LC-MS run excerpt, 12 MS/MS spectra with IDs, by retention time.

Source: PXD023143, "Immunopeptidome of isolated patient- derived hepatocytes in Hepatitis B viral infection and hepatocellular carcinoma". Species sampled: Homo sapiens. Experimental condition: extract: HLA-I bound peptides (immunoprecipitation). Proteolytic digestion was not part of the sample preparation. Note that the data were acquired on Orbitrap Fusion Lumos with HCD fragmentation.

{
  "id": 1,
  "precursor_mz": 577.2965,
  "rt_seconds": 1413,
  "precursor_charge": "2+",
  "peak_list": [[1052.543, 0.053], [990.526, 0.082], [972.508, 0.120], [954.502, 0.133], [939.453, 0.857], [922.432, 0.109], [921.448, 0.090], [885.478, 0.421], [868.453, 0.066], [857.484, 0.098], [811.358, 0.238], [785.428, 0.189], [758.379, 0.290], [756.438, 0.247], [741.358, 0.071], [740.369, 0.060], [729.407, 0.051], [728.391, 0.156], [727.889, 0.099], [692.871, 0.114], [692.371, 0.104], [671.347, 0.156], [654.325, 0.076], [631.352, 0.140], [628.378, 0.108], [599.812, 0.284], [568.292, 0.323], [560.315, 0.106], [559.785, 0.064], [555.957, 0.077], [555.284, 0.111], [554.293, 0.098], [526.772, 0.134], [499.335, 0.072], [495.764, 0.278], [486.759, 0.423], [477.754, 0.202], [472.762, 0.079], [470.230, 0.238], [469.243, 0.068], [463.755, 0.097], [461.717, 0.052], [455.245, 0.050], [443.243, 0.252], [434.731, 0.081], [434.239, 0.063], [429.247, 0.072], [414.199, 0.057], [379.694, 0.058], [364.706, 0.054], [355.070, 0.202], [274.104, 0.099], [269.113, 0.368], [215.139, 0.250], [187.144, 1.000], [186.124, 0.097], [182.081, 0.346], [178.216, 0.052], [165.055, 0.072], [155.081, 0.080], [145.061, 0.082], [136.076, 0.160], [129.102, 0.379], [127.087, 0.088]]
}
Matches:
- TLKREQESY: very high
Chemical formula: C49H80N14O18; Calculated mass: 1152.5775 Da; Bond coverage: 8 of 8; Protein: Golgin subfamily A member 5 (GOLGA5, Q8TBA6)
Peak identities:
y1: 182.081
y2: 269.113
y6: 811.358
y7: 939.453
y7²⁺: 470.230
y8: 1052.543
y8²⁺: 526.772
b2: 215.139
b4: 499.335
b5: 628.378
b6: 756.438
b7: 885.478
b7²⁺: 443.243
b8: 972.508
b8²⁺: 486.759
y7-H2O: 921.448
y7-NH3: 922.432
y7-NH3²⁺: 461.717
b7-NH3: 868.453
b7-H2O²⁺: 434.239
b7-NH3²⁺: 434.731
b8-H2O: 954.502
b8-H2O²⁺: 477.754
a2: 187.144
a7: 857.484
precursor-H2O²⁺: 568.292
Imm-Y: 136.076

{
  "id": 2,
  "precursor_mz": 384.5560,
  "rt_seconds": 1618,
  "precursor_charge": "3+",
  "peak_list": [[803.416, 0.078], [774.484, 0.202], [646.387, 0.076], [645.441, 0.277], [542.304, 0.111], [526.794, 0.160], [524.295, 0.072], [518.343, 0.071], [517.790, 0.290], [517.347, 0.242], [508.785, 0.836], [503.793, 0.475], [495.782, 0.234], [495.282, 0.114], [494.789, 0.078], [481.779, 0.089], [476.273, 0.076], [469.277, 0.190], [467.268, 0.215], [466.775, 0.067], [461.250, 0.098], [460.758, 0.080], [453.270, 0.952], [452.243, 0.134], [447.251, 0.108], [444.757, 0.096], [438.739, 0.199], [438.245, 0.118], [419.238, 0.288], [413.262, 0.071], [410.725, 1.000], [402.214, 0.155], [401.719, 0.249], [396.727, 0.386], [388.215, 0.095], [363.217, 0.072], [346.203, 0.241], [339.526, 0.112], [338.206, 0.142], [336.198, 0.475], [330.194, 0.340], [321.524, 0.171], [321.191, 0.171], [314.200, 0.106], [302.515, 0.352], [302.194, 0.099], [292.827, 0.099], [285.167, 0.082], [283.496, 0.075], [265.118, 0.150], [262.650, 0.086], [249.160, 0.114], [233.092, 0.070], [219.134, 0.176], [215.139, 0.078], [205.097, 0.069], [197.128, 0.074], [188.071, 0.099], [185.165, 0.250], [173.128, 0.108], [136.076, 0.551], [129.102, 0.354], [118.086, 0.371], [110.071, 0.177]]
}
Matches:
- YRRSKEITV: very high
Chemical formula: C50H86N16O15; Calculated mass: 1150.6459 Da; Bond coverage: 5 of 8; Protein: Probable ATP-dependent RNA helicase DDX5 (DDX5, P17844)
Peak identities:
y1: 118.086
y2: 219.134
b3: 476.273
b5²⁺: 346.203
b6²⁺: 410.725
b7²⁺: 467.268
b8²⁺: 517.790
b6-NH3: 803.416
b6-H2O²⁺: 401.719
b6-NH3²⁺: 402.214
b8-H2O²⁺: 508.785
Imm-Y: 136.076

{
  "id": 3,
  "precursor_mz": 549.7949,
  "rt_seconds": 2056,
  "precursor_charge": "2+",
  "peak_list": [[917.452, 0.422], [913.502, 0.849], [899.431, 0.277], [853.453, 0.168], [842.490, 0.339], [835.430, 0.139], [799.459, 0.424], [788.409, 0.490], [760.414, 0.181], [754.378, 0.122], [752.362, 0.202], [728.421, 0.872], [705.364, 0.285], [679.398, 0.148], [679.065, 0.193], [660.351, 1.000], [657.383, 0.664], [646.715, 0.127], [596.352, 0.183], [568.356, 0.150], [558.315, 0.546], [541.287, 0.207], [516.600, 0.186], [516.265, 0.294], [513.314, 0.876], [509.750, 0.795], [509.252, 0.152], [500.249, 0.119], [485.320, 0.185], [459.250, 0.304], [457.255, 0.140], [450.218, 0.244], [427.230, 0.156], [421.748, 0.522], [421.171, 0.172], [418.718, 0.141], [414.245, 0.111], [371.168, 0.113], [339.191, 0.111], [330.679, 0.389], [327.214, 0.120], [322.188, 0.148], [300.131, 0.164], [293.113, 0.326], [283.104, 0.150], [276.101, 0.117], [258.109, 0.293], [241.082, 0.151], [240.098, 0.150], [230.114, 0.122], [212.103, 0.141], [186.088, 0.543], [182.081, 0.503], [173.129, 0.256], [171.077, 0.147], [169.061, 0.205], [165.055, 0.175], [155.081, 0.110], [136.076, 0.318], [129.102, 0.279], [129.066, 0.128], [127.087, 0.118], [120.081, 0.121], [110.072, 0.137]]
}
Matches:
- GQNAAVVHRF: very high
Chemical formula: C48H75N17O13; Calculated mass: 1097.5730 Da; Bond coverage: 7 of 9; Protein: Torsin-1A-interacting protein 1 (TOR1AIP1, Q5JTV8)
Peak identities:
y2: 322.188
y3: 459.250
y4: 558.315
y5: 657.383
y6: 728.421
y7: 799.459
y8: 913.502
y8²⁺: 457.255
b2: 186.088
b3: 300.131
b4: 371.168
b2-NH3: 169.061
b3-NH3: 283.104
Imm-H: 110.072
Imm-F: 120.081

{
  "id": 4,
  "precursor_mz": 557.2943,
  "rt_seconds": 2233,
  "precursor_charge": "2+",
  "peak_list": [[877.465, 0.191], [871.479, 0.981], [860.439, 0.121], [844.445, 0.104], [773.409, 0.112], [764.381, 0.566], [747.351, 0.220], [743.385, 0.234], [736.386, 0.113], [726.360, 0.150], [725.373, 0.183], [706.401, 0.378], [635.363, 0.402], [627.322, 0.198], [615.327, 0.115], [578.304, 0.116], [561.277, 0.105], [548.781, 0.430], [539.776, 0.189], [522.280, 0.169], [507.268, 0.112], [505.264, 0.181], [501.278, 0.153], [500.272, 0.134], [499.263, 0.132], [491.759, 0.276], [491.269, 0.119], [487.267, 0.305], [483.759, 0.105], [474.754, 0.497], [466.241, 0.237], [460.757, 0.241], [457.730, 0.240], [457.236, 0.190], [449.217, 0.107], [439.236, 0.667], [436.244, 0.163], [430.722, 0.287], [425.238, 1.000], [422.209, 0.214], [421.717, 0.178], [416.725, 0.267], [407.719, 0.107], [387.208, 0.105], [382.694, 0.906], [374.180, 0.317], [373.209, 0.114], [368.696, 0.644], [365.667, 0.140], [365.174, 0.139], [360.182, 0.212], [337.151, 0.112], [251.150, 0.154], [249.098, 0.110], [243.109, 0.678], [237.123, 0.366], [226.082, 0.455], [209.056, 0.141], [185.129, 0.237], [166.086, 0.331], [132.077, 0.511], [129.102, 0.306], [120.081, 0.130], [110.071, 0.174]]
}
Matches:
- NQKQQHLAF: very high
Chemical formula: C49H76N16O14; Calculated mass: 1112.5727 Da; Bond coverage: 8 of 8; Protein: Pre-rRNA-processing protein TSR1 homolog (TSR1, Q2NL82)
Peak identities:
y1: 166.086
y2: 237.123
y4: 487.267
y5: 615.327
y6: 743.385
y7: 871.479
y7²⁺: 436.244
y8²⁺: 500.272
b2: 243.109
b4: 499.263
b5: 627.322
b6: 764.381
b6²⁺: 382.694
b7: 877.465
b7²⁺: 439.236
b8²⁺: 474.754
y6-NH3: 726.360
y8-NH3²⁺: 491.759
b2-NH3: 226.082
b6-NH3: 747.351
b6-NH3²⁺: 374.180
b7-NH3: 860.439
b7-NH3²⁺: 430.722
b8-NH3²⁺: 466.241
a6: 736.386
precursor-NH3²⁺: 548.781
internal LA: 185.129
internal HL: 251.150
internal QQHL: 507.268
internal KQQH: 522.280
Imm-H: 110.071
Imm-F: 120.081

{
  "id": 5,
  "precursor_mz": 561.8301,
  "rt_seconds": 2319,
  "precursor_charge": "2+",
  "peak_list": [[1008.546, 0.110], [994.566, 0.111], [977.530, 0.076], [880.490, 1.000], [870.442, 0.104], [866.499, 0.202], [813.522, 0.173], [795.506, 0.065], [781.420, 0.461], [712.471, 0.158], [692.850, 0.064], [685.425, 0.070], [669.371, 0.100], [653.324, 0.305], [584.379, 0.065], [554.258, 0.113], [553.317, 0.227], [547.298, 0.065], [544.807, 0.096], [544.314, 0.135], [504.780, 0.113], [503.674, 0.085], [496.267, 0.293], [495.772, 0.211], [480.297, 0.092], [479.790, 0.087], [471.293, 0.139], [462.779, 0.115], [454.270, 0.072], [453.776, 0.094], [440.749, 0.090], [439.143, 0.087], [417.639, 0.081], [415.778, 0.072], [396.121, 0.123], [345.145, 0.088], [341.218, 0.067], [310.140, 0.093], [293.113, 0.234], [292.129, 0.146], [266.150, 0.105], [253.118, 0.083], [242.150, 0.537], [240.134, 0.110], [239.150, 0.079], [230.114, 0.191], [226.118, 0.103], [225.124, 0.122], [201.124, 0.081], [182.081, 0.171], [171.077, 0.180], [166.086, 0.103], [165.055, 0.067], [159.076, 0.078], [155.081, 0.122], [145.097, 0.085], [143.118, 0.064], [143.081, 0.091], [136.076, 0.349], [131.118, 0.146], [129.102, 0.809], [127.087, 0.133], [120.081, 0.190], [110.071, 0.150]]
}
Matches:
- KQTKLLTQY: very high
Chemical formula: C51H87N13O15; Calculated mass: 1121.6445 Da; Bond coverage: 5 of 8
Peak identities:
y1: 182.081
y2: 310.140
y7: 866.499
y8: 994.566
b6: 712.471
b7: 813.522
b8²⁺: 471.293
y2-H2O: 292.129
y2-NH3: 293.113
y8-NH3: 977.530
b2-H2O: 239.150
b2-NH3: 240.134
b7-H2O: 795.506
b8-NH3²⁺: 462.779
precursor-NH3²⁺: 553.317
Imm-Y: 136.076
Looks chimeric with: IQVKVRDTY, 2+, precursor 561.32. Ions: b2 242.150, b3 341.218, y4 554.258, y5 653.324, y6 781.420, y7 880.490, y8 1008.546

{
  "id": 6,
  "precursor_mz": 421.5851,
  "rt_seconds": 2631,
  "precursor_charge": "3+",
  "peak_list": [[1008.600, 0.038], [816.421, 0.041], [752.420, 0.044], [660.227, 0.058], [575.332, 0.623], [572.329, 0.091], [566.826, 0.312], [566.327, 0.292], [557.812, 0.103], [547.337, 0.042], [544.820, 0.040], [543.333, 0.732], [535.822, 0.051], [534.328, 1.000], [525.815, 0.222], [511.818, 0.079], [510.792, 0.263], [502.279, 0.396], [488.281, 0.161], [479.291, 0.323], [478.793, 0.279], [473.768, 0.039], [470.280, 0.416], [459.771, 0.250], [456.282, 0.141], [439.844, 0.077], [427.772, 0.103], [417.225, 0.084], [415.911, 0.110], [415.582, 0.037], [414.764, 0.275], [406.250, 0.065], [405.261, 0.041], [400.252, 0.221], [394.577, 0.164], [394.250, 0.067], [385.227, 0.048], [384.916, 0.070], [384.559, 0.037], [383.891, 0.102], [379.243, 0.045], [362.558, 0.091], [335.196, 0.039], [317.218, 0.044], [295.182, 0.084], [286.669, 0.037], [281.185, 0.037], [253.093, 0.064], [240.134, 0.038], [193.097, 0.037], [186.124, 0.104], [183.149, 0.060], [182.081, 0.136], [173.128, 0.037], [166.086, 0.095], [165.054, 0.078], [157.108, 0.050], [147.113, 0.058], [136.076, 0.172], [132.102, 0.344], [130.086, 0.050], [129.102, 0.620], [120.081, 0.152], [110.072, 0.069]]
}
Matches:
- RIYRPM[+15.9949]IGKL: very high
Chemical formula: C57H99N17O13S; Calculated mass: 1261.7329 Da; Bond coverage: 5 of 9; Protein: 2-5A-dependent ribonuclease (RNASEL, Q05823)
Peak identities:
y1: 132.102
y3: 317.218
b4²⁺: 295.182
b6²⁺: 417.225
b7²⁺: 473.768
b8²⁺: 502.279
b9²⁺: 566.327
b4-NH3: 572.329
b4-NH3²⁺: 286.669
b5-NH3²⁺: 335.196
b6-NH3: 816.421
b9-NH3²⁺: 557.812
a3: 405.261
precursor-CH4SO³⁺: 400.252
precursor-H2O³⁺: 415.582
precursor-NH3³⁺: 415.911
Imm-Y: 136.076
b9²⁺ iso1: 566.826

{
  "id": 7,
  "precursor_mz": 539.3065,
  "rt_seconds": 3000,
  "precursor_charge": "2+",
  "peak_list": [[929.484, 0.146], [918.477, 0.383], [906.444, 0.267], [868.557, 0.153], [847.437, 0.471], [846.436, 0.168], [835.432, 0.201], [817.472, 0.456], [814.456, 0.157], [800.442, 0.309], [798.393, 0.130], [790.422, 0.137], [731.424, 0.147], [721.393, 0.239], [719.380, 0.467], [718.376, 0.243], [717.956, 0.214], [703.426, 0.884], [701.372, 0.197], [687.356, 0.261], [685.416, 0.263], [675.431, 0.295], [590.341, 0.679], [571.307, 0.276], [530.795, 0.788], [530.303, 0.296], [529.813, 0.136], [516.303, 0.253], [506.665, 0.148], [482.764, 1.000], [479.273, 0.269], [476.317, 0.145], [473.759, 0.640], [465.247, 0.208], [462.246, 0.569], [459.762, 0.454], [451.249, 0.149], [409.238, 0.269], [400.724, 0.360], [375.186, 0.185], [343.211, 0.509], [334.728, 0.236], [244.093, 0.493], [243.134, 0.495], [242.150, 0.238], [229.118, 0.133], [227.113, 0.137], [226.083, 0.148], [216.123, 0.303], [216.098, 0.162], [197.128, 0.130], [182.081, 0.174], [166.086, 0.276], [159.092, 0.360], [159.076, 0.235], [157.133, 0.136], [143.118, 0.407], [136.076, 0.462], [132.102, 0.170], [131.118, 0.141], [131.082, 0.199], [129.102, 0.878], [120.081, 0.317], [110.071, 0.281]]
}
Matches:
- SRAFKINEL: very high
Chemical formula: C48H80N14O14; Calculated mass: 1076.5978 Da; Bond coverage: 5 of 8; Protein: High affinity cGMP-specific 3',5'-cyclic phosphodiesterase 9A (PDE9A, O76083)
Peak identities:
y1: 132.102
y3: 375.186
b4: 462.246
b5: 590.341
b6: 703.426
b7: 817.472
b7²⁺: 409.238
b8²⁺: 473.759
y2-H2O: 243.134
b2-NH3: 227.113
b6-H2O: 685.416
b6-H2O²⁺: 343.211
b7-NH3: 800.442
b7-NH3²⁺: 400.724
b8-NH3: 929.484
b8-NH3²⁺: 465.247
a6: 675.431
precursor-H2O²⁺: 530.303
precursor-NH3²⁺: 530.795
Imm-F: 120.081

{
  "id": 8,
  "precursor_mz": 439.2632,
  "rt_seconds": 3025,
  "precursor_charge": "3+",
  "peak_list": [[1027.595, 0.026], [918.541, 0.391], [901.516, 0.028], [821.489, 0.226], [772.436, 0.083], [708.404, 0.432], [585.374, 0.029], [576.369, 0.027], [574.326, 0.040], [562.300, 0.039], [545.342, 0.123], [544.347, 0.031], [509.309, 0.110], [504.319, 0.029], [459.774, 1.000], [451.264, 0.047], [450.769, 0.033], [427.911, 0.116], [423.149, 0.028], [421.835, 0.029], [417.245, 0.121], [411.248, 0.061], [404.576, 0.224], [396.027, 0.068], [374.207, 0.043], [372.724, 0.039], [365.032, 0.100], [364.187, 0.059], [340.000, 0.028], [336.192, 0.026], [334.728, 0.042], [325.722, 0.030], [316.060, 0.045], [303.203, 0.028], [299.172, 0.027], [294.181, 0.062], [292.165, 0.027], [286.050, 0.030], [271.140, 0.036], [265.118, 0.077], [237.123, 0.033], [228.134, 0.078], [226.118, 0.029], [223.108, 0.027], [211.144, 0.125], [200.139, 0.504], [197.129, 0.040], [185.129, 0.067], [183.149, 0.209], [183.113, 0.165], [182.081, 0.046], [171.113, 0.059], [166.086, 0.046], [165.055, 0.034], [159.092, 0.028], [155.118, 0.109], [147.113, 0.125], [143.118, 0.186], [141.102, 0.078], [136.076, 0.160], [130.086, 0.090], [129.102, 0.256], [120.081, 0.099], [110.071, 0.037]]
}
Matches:
- NLAVPLYKNGVK: very high
Chemical formula: C61H102N16O16; Calculated mass: 1314.7660 Da; Bond coverage: 9 of 11; Protein: Carbamoyl-phosphate synthase [ammonia], mitochondrial (CPS1, P31327)
Peak identities:
y1: 147.113
y3: 303.203
y4: 417.245
y5: 545.342
y6: 708.404
y7: 821.489
y7²⁺: 411.248
y8: 918.541
y8²⁺: 459.774
y9²⁺: 509.309
b2: 228.134
b3: 299.172
y1-H2O: 129.102
y1-NH3: 130.086
y8-NH3: 901.516
y8-NH3²⁺: 451.264
a2: 200.139
internal AV-CO: 143.118
internal AV: 171.113
internal PL-CO: 183.149
internal LA: 185.129
internal VP: 197.129
internal PL: 211.144
internal NGV: 271.140
internal YK: 292.165
internal PLY: 374.207
Imm-Y: 136.076

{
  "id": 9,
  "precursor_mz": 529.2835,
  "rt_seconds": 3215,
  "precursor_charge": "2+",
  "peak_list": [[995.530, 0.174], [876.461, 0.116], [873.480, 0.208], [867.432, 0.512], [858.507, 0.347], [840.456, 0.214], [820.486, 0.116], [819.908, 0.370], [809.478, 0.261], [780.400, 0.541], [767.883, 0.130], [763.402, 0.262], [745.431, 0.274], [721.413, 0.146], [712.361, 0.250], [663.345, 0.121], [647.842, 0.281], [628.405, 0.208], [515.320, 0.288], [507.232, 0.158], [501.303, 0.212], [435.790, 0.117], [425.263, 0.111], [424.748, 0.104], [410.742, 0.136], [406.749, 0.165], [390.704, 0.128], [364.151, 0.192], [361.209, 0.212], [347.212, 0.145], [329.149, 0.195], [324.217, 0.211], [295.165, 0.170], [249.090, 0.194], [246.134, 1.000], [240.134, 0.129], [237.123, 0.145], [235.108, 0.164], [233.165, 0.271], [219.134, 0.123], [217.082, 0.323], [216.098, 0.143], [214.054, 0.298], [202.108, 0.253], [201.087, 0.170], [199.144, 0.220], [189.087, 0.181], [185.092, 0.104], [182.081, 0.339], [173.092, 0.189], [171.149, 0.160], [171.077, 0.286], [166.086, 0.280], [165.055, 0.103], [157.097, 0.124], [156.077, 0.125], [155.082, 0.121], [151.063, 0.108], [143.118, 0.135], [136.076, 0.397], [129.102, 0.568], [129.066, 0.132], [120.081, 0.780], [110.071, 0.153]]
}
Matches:
- TM[+15.9949]SSVKILY: high
Chemical formula: C47H80N10O15S; Calculated mass: 1056.5525 Da; Bond coverage: 3 of 8; Protein: APOBEC1 complementation factor (A1CF, Q9NQ94)
Peak identities:
y1: 182.081
y2: 295.165
y7: 809.478
b2: 249.090
b7: 763.402
b2-CH4SO: 185.092
Imm-Y: 136.076

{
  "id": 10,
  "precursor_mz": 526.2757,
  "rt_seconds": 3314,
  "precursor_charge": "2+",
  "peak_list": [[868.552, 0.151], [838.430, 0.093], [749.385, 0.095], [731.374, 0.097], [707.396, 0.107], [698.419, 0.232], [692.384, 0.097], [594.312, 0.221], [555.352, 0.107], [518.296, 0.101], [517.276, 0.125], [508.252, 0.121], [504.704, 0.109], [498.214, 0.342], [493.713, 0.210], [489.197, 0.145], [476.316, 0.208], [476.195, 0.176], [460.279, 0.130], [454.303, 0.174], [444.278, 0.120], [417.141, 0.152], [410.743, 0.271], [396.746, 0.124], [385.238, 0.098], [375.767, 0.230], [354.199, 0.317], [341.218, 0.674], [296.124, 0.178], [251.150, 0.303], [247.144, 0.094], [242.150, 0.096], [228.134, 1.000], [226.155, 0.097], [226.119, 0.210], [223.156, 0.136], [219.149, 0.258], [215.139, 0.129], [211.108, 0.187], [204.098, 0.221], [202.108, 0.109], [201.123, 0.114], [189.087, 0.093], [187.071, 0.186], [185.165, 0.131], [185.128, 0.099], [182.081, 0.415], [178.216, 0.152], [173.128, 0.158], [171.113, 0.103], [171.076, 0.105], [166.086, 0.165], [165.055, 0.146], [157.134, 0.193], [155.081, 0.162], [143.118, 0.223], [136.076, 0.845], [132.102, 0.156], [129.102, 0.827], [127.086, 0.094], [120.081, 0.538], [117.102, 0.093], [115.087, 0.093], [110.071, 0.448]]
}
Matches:
- VQIITSNNY: very high
Chemical formula: C46H74N12O16; Calculated mass: 1050.5346 Da; Bond coverage: 6 of 8; Protein: G2/M phase-specific E3 ubiquitin-protein ligase (G2E3, Q7L622)
Peak identities:
y1: 182.081
y2: 296.124
b2: 228.134
b3: 341.218
b4: 454.303
b5: 555.352
b2-NH3: 211.108
Imm-Y: 136.076

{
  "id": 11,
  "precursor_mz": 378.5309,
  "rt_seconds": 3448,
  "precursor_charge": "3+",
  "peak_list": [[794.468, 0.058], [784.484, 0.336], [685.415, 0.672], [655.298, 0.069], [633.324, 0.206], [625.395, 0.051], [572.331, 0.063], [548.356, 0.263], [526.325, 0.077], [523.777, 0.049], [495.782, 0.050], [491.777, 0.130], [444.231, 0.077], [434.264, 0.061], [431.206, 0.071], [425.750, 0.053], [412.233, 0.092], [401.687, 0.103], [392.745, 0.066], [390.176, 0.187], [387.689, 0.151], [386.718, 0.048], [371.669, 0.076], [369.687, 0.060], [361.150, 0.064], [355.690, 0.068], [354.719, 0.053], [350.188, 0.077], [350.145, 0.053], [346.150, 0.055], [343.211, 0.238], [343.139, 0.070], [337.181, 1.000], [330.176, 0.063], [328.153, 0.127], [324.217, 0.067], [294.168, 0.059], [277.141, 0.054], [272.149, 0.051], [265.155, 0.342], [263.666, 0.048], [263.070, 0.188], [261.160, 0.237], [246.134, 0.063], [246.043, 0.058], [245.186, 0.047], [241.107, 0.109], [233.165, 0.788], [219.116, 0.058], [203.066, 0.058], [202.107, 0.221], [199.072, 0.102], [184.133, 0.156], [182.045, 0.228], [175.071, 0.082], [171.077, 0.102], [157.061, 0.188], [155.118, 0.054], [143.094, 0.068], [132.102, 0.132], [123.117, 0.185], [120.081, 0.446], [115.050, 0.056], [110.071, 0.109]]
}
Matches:
- SDM[+15.9949]VHRFLL: very high
Chemical formula: C50H80N14O14S; Calculated mass: 1132.5699 Da; Bond coverage: 8 of 8; Protein: Endoplasmic reticulum aminopeptidase 1 (ERAP1, Q9NZ08)
Peak identities:
y1: 132.102
y2: 245.186
y4: 548.356
y5: 685.415
y5²⁺: 343.211
y6: 784.484
y6²⁺: 392.745
y8²⁺: 523.777
b2: 203.066
b6²⁺: 371.669
y8-CH4SO²⁺: 491.777
a2: 175.071
Imm-H: 110.071
Imm-F: 120.081

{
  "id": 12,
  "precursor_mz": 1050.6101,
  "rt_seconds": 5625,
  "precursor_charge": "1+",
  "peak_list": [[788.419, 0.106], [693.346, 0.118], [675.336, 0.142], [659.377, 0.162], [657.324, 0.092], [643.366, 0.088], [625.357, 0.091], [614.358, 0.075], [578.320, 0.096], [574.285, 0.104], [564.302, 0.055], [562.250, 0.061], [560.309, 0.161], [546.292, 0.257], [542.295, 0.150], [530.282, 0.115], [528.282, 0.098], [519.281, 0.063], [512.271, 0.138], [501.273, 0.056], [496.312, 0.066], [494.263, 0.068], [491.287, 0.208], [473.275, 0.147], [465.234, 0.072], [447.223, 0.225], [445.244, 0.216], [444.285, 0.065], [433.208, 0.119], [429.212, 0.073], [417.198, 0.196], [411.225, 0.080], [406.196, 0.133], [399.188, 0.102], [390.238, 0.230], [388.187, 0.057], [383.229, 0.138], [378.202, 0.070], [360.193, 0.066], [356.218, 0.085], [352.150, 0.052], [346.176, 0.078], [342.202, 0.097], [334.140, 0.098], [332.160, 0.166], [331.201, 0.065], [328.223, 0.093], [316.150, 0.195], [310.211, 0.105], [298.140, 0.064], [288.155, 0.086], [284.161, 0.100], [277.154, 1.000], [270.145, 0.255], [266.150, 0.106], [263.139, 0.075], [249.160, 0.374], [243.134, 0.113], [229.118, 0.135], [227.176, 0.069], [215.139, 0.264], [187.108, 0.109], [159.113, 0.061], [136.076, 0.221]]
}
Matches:
- YLITSVELL: very high
Chemical formula: C50H83N9O15; Calculated mass: 1049.6009 Da; Bond coverage: 4 of 8; Protein: Long-chain-fatty-acid--CoA ligase 4 (ACSL4, O60488)
Peak identities:
b2: 277.154
b3: 390.238
b4: 491.287
b5: 578.320
y2-H2O: 227.176
y3-H2O: 356.218
y6-H2O: 643.366
b4-H2O: 473.275
b5-H2O: 560.309
b6-H2O: 659.377
b7-H2O: 788.419
a2: 249.160
internal TSV-H2O: 270.145
internal TSV: 288.155
internal SVE-H2O: 298.140
internal LIT-H2O: 310.211
internal SVE: 316.150
internal LIT: 328.223
internal VEL: 342.202
internal TSVE: 417.198
Imm-Y: 136.076